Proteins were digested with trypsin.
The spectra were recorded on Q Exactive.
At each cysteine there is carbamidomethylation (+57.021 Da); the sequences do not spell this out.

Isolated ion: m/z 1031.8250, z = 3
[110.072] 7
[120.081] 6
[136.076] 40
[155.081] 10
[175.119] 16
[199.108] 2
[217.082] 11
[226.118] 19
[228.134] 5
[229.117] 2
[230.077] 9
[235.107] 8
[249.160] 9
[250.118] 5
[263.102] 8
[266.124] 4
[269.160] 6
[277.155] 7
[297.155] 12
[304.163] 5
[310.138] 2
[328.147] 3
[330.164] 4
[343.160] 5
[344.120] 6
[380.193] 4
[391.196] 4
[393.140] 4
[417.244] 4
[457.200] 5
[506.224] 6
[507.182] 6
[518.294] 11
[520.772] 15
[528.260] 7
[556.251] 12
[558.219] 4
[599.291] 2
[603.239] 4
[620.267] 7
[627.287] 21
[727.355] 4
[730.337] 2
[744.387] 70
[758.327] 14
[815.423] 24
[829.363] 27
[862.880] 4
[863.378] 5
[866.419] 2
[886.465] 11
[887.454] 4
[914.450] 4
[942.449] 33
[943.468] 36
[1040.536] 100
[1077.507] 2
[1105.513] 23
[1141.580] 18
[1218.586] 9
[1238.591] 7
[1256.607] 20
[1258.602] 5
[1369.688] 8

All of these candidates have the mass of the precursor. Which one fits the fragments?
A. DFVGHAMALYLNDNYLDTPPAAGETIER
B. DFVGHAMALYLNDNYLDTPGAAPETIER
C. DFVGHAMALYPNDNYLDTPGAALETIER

Answer: B
How many b and y ions does each candidate match? 19 for A, 21 for B and 11 for C.

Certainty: 0.99
Labelled peaks:
- 175.119: y1
- 304.163: y2
- 417.244: y3
- 518.294: y4
- 744.387: y6
- 815.423: y7
- 886.465: y8
- 1040.536: y10
- 520.772: y10^2
- 1141.580: y11
- 1256.607: y12
- 1369.688: y13
- 263.102: b2
- 556.251: b5
- 627.287: b6
- 758.327: b7
- 829.363: b8
- 942.449: b9
- 1105.513: b10
- 1218.586: b11
- 862.880: b15^2
- 727.355: y6-NH3
- 1238.591: y12-H2O
- 235.107: a2
- 599.291: a6
- 730.337: a7
- 914.450: a9
- 155.081: int PG
- 199.108: int TP
- 217.082: int DT
- 226.118: int PGA
- 228.134: int LN
- 229.117: int LD
- 230.077: int ND
- 249.160: int LY-CO
- 266.124: int GHA
- 277.155: int LY
- 297.155: int PGAA
- 310.138: int PET-H2O
- 328.147: int PET
- 330.164: int LDT
- 343.160: int LND
- 344.120: int NDN
- 391.196: int YLN
- 393.140: int DNY
- 457.200: int LNDN
- 506.224: int YLND
- 507.182: int NDNY
- 110.072: Imm-H
- 120.081: Imm-F
- 136.076: Imm-Y
- 863.378: b15^2+i